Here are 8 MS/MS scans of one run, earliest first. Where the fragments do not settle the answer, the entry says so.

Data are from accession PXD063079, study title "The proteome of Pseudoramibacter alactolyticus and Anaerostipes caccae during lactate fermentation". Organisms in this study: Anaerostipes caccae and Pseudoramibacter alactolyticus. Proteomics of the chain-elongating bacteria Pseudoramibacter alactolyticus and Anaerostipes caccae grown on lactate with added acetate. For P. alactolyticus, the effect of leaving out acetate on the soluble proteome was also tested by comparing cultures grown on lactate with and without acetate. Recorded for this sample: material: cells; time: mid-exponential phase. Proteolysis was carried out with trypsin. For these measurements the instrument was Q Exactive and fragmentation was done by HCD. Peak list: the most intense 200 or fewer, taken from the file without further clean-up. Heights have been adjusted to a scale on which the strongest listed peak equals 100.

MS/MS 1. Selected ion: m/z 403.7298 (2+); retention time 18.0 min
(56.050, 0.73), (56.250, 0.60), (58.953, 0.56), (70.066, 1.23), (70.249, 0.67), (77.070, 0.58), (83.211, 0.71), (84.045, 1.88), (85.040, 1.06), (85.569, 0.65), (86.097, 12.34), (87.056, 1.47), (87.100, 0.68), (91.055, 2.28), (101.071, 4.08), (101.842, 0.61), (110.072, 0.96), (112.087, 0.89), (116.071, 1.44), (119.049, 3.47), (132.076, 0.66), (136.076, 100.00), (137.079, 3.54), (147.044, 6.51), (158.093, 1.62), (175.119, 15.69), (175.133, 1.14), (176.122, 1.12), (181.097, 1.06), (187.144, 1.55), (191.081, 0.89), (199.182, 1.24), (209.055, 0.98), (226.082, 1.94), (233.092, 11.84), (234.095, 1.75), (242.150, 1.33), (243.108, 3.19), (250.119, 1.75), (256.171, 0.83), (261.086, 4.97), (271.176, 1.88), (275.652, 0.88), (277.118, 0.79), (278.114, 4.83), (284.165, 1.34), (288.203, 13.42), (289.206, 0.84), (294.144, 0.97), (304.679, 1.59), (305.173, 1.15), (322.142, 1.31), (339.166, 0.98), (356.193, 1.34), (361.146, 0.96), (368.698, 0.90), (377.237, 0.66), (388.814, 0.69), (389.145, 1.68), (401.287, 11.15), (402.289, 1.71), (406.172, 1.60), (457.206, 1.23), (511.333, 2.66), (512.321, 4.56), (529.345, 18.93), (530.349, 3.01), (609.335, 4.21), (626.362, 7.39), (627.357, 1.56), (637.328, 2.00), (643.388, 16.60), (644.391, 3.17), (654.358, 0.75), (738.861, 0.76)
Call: YNLLAGR
Confidence: about even, 40%
Measured neutral mass: 805.445 Da
Peak identities: y1 175.12, y5 529.35, y6 643.39, b2 278.11, y1-NH3 158.09, y5-NH3 512.32, y6-NH3 626.36, b2-NH3 261.09, a2 250.12, int LAG 242.15, imm(L/I) 86.10, imm(N) 87.06, imm(R-NH3) 112.09, imm(Y) 136.08, imm(L/I) iso1 87.10, imm(Y) iso1 137.08, y1 iso1 176.12, y5 iso1 530.35, y6 iso1 644.39

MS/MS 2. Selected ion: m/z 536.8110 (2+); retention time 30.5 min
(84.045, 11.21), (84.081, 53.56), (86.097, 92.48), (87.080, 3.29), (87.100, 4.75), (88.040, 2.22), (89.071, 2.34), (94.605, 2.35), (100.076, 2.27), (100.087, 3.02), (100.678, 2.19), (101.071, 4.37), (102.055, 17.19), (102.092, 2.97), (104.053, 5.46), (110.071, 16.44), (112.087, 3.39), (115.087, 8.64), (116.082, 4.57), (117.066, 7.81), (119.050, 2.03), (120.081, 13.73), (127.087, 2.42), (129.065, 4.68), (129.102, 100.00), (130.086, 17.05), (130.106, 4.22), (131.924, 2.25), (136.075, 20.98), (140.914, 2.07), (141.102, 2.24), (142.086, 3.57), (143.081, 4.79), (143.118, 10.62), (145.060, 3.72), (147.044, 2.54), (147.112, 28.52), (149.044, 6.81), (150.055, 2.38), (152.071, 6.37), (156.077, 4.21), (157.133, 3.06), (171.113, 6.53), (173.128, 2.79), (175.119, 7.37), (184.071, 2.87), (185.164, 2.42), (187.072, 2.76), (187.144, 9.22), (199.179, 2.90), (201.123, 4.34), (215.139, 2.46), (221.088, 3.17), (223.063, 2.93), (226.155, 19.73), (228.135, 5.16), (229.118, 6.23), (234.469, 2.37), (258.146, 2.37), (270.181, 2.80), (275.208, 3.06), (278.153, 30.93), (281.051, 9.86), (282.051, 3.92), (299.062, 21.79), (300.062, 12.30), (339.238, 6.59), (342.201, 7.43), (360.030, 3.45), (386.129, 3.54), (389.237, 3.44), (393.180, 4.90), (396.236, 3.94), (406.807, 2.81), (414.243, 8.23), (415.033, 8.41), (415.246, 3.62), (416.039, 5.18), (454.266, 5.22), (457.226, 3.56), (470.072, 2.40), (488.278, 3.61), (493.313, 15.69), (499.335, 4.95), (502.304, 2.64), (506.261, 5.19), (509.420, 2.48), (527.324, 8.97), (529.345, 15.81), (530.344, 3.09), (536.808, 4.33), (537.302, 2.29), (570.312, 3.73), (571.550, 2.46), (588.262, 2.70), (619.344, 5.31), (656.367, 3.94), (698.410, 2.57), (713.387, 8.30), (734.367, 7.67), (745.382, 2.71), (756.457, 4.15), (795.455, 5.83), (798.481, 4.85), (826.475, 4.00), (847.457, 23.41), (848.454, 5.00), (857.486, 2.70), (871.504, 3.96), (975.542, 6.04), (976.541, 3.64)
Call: PKIDILDMK
Confidence: highly likely, 90%
PTMs: none; Formula: C48H85N11O14S; Explained intensity: 50%; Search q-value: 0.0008; Measured neutral mass: 1071.607 Da
Peak identities: y1 147.11, y2 278.15, y3 393.18, y4 506.26, y5 619.34, y6 734.37, y7 847.46, y8 975.54, y8(2+) 488.28, b2 226.16, b3 339.24, b4 454.27, b7 795.46, y1-H2O 129.10, y1-NH3 130.09, precursor(2+) 536.81, int IDI 342.20, int DILD 457.23, imm(K-NH3) 84.08, imm(L/I) 86.10, imm(D) 88.04, imm(M) 104.05, imm(L/I) iso1 87.10, y1-H2O iso1 130.11, y7 iso1 848.45, y8 iso1 976.54

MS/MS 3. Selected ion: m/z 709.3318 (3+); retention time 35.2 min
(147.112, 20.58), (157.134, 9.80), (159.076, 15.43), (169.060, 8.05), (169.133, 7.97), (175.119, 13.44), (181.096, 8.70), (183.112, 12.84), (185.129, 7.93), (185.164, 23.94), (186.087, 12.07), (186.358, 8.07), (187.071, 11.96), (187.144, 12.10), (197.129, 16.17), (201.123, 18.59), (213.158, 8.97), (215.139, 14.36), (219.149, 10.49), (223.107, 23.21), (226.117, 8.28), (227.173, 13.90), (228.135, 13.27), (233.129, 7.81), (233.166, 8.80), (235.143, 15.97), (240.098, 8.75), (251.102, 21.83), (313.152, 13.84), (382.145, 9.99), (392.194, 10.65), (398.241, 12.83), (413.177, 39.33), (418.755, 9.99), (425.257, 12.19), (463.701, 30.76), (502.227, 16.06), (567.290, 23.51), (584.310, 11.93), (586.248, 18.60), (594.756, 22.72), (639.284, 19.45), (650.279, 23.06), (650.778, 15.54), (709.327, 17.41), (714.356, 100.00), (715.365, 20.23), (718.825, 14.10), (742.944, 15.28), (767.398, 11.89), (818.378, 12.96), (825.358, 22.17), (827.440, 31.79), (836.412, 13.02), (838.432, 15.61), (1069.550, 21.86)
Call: TREDHADTMNQLFSAYAR
Confidence: almost certain, 99%
PTMs: none; Formula: C89H136N28O31S; Explained intensity: 47%; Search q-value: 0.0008; Measured neutral mass: 2124.974 Da
Peak identities: y1 175.12, y5 567.29, y6 714.36, y7 827.44, y9 1069.55, b4 502.23, b5 639.28, b7 825.36, b7(2+) 413.18, b8(2+) 463.70, b10(2+) 586.25, b11(2+) 650.28, y3-NH3 392.19, precursor(3+) 709.33, int SA 159.08, int AD 187.07, b11(2+) iso1 650.78, y6 iso1 715.37

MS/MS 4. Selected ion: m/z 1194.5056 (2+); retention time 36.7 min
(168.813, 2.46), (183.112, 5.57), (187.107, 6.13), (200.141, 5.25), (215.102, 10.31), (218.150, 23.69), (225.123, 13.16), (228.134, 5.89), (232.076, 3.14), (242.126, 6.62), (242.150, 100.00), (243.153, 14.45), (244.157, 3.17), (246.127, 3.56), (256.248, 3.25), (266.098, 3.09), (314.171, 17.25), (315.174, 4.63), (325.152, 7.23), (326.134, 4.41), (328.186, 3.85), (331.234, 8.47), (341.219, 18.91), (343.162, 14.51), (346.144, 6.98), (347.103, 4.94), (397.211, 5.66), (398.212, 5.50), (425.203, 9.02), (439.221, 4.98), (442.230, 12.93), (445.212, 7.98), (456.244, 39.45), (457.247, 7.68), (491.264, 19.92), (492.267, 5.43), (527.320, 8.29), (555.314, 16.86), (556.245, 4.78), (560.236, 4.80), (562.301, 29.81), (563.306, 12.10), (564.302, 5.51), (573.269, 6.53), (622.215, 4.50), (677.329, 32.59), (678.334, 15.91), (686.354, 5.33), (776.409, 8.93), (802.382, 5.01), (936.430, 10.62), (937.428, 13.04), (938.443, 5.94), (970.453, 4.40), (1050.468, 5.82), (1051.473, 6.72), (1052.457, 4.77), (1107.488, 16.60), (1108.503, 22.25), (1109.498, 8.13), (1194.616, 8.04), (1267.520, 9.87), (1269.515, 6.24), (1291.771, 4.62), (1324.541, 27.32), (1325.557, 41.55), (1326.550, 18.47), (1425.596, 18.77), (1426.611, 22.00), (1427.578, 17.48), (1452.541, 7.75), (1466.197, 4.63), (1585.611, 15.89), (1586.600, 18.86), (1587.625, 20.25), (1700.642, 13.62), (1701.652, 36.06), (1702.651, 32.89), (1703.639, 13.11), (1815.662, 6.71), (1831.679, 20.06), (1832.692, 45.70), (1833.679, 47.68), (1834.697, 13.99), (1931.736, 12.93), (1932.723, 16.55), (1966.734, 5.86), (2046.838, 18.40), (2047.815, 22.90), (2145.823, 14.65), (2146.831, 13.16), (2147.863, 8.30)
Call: IQVSPYDC[+57.0215]TGC[+57.0215]GSC[+57.0215]VNVC[+57.0215]PSK
Confidence: highly likely, 90%
PTMs: carbamidomethylation on C8, carbamidomethylation on C11, carbamidomethylation on C14 and carbamidomethylation on C18; Formula: C96H154N28O35S4; Explained intensity: 27%; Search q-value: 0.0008; Measured neutral mass: 2386.997 Da
Peak identities: y9 1050.47, y10 1107.49, y11 1267.52, y12 1324.54, y15 1700.64, y18 2047.82, b2 242.15, b3 341.22, b13 1425.60, b14 1585.61, y3-NH3 314.17, y5-NH3 573.27, b2-NH3 225.12, b2 iso1 243.15, b2 iso2 244.16, y3-NH3 iso1 315.17, y9 iso1 1051.47, b13 iso1 1426.61

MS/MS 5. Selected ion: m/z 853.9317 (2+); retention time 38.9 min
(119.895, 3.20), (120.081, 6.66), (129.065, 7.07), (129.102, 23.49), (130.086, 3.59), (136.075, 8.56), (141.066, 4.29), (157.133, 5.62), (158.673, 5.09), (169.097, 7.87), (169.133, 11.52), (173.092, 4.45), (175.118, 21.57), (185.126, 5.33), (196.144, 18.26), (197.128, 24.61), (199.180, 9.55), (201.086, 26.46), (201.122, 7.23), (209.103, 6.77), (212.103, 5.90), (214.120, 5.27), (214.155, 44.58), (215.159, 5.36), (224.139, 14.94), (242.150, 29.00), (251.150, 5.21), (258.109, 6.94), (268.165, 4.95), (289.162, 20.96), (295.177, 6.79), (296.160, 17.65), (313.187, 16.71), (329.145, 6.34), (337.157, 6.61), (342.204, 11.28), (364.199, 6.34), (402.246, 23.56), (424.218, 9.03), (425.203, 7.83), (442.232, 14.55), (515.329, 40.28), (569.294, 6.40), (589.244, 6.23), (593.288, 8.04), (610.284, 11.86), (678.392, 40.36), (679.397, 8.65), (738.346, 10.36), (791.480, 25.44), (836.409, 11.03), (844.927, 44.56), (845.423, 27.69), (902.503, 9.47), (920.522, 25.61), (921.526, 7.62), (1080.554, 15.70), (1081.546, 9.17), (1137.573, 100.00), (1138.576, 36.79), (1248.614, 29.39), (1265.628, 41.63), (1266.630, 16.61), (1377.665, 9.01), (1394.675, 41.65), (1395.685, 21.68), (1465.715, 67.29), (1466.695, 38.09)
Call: QIAEQEK[+42.0106]SC[+57.0215]IFVGR
Confidence: highly likely, 90%
PTMs: acetylation on K7 and carbamidomethylation on C9; Formula: C73H119N21O24S; Explained intensity: 57%; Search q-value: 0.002; Measured neutral mass: 1705.849 Da
Peak identities: y1 175.12, y9 1137.57, y9(2+) 569.29, y10 1265.63, y11 1394.68, y12 1465.72, b2 242.15, b3 313.19, b4 442.23, y10-NH3 1248.61, y11-NH3 1377.67, b2-H2O 224.14, b3-H2O 295.18, b3-NH3 296.16, b4-H2O 424.22, b4-NH3 425.20, a2 214.16, precursor-H2O(2+) 844.93, int AE-CO 173.09, int AE 201.09, int EQ 258.11, int AEQ 329.15, imm(F) 120.08, a2 iso1 215.16, precursor-H2O(2+) iso1 845.42, y9 iso1 1138.58, y10 iso1 1266.63, y11 iso1 1395.69

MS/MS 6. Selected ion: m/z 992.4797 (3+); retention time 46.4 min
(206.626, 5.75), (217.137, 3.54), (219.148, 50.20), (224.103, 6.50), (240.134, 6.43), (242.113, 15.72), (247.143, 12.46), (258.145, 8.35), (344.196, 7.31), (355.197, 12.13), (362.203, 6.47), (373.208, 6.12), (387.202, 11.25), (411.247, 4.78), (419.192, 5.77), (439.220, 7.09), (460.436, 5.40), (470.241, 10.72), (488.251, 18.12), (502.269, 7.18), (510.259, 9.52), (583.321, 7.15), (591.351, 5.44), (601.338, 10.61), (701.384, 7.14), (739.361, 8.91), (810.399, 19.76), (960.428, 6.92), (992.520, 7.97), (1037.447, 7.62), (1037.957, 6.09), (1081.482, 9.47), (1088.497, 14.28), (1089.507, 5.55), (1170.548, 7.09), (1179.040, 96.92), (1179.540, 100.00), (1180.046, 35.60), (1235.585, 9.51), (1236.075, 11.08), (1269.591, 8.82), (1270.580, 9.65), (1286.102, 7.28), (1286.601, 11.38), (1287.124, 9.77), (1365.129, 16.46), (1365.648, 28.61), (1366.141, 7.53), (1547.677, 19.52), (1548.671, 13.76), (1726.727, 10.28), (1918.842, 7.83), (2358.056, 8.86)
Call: FVGTTIPVSAFEGREDGTWDAGTAAYEK
Confidence: highly likely, 90%
PTMs: none; Formula: C133H195N33O45; Explained intensity: 64%; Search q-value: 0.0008; Measured neutral mass: 2974.417 Da
Peak identities: y3 439.22, y4 510.26, y7 739.36, y8 810.40, y12 1269.59, y19(2+) 1037.45, y22(2+) 1179.04, y23(2+) 1235.59, y24(2+) 1286.10, y26(2+) 1365.13, b2 247.14, y2-H2O 258.15, b4-H2O 387.20, b5-H2O 488.25, b6-H2O 601.34, a2 219.15, int PVSA 355.20, int GTTI 373.21, int PVSAF 502.27, y19(2+) iso1 1037.96, y22(2+) iso1 1179.54, y22(2+) iso2 1180.05, y24(2+) iso1 1286.60

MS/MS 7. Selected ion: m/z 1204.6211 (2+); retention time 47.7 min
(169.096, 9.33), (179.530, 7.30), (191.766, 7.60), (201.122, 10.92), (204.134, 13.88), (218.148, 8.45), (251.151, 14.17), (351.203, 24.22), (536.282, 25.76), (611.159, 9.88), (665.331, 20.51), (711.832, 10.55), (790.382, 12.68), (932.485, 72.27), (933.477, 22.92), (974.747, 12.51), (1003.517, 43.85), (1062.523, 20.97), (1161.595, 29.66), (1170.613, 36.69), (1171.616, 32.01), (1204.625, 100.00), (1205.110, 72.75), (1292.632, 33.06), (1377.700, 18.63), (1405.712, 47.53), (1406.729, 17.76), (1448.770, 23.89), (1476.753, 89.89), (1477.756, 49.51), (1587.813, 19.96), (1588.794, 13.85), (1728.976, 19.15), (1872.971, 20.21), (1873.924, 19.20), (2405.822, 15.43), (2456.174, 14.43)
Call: AIQSDREVYVMIAPAVEGQFGK
Confidence: highly likely, 90%
PTMs: none; Formula: C107H170N28O33S; Explained intensity: 59%; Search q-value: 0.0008; Measured neutral mass: 2407.228 Da
Peak identities: y2 204.13, y3 351.20, y5 536.28, y6 665.33, y9 932.49, y10 1003.52, b9 1062.52, b10 1161.60, b11 1292.63, b12 1405.71, b13 1476.75, b17 1872.97, precursor(2+) 1204.63, int AP 169.10, b13 iso1 1477.76

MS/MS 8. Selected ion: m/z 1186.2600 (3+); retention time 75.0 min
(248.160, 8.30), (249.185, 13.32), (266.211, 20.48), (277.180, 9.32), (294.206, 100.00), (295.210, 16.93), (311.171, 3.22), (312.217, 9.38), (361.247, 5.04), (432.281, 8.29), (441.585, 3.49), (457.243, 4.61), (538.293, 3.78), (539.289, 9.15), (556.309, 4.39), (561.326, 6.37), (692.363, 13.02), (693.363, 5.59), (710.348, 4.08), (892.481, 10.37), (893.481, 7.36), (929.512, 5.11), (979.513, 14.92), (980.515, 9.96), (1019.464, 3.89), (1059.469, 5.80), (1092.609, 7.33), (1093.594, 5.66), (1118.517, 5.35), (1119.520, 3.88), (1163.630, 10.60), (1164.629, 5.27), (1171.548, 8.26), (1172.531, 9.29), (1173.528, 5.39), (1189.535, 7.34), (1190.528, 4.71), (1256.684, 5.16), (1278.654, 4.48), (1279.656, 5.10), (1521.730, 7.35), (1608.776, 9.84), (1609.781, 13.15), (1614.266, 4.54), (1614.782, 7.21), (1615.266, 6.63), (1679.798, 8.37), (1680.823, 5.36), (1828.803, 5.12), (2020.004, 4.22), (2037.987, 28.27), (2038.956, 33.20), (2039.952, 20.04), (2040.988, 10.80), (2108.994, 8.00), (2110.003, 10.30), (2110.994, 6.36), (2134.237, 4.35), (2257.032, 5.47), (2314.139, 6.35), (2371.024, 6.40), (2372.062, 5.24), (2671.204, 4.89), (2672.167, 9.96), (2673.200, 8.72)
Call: not identified
Measured neutral mass: 3555.758 Da